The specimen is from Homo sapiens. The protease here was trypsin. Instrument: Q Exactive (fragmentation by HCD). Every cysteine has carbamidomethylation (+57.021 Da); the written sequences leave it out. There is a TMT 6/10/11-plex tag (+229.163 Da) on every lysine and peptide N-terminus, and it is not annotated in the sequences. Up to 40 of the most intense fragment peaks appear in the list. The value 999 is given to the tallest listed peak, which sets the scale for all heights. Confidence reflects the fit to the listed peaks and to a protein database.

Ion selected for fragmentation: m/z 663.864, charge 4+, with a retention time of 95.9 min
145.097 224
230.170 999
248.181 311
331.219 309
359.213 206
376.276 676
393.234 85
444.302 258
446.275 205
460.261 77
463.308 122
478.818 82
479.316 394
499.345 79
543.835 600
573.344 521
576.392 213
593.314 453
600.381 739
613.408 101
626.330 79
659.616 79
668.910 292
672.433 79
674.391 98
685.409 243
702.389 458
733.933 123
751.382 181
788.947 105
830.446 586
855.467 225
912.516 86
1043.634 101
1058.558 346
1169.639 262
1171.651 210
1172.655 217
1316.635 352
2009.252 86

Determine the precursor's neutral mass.
Subtract 1.00728 from the m/z and multiply the result by 4: 2651.427 Da.

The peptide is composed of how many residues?
Residue count: 16.

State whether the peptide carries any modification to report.
No, none to report.

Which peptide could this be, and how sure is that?
* TIEEQLDEEHLESHKK [99%]

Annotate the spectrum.
  230.170 intact tag
  331.219 b1
  376.276 y1
  444.302 b2
  446.275 y7+++
  479.316 y4++
  543.835 y5++
  573.344 b3
  600.381 y6++
  659.616 precursor-NH3++++
  668.910 y7++
  674.391 a4
  702.389 b4
  788.947 y9-H2O++
  830.446 b5
  855.467 y10++
  1058.558 b7
  1316.635 b9

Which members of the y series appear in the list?
y1, y4, y5, y6, y7 and y10.

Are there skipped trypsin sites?
1, namely after K15.

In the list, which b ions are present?
b1, b2, b3, b4, b5, b7 and b9.